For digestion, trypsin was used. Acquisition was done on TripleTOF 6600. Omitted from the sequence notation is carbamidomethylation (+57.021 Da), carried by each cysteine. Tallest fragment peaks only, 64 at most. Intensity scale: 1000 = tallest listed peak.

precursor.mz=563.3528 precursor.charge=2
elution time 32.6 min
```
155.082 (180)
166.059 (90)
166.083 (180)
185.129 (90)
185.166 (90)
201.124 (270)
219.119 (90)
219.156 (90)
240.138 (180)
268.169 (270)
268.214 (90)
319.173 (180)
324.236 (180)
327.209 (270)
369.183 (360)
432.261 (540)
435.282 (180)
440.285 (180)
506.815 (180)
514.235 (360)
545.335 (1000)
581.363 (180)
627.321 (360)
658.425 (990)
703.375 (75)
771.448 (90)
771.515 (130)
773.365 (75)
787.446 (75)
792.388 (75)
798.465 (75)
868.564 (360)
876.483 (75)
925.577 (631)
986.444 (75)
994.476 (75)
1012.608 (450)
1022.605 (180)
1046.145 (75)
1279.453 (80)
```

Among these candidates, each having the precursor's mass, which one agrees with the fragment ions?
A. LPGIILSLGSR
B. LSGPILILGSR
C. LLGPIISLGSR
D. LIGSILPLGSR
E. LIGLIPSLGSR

B. Series b and y, matched ions: 5 for A, 11 for B, 4 for C, 4 for D and 4 for E.

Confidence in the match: near certain
Ions assigned:
y3	319.17
y4	432.26
y5	545.34
y6	658.43
y7	771.52
y8	868.56
y9	925.58
y10	1012.61
y10++	506.82
b2	201.12
b6	581.36
b3-H2O	240.14
internal GP	155.08